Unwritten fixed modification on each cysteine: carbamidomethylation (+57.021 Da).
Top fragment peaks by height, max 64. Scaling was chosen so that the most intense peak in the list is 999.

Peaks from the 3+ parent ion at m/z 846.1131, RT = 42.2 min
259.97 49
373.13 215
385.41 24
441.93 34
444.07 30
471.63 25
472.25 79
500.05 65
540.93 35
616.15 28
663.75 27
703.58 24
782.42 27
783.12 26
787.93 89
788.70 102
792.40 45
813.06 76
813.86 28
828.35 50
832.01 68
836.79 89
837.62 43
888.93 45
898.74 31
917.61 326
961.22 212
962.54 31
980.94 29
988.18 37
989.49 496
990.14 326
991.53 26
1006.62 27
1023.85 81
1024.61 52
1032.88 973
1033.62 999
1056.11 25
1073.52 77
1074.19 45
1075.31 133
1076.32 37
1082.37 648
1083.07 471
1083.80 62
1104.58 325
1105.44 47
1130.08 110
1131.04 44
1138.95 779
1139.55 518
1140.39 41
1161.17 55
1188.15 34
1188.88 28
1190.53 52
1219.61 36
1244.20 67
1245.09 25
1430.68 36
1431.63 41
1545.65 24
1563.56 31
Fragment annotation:
  1032.88 y20(2+)
  1138.95 y22(2+)
  1082.37 y21(2+)
  989.49 y19(2+)
  917.61 y17(2+)
  373.13 b3
  961.22 y18(2+)
  1075.31 b20(2+)
  1130.08 y22-H2O(2+)
  1023.85 y20-H2O(2+)
  472.25 b4
  832.01 y15(2+)
  259.97 b2
  888.93 y16(2+)
  616.15 b6
  782.42 y14(2+)
ID: VCLVSGSGNVAQYTVEKLNELGAK
Certainty: 0.90
Chemical formula: C109H182N30O37S
Precursor error: +6.8 ppm
Backbone bonds with an ion: 10 of 23
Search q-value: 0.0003
Protein match: Glutamate dehydrogenase (Amuc_2051, B2UP90)
Location: 233-256
Observed mass: 2535.317 Da

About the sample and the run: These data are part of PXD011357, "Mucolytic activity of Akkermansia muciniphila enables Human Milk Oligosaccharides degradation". The sample was sourced from Akkermansia muciniphila ATCC BAA-835. The study asks whether Akkermansia muciniphila can grow on human milk and degrade human milk oligosaccharides using its mucin-degrading enzymes. Label-free proteomics compared cells grown in basal medium with purified mucin (15 h) against cells grown with 10% human milk (48 h), with 4 biological replicates each and each gel lane cut into three slices. Sample conditions: strain: Muc T (ATCC BAA-835); material: cells; genotype: wild type; medium: basal medium with 0.5% purified mucin; time: 15 h. The protein sample was treated with trypsin for digestion. These are CID spectra acquired on LTQ Orbitrap. Fragments were measured at unit resolution, so match them within 0.5 m/z.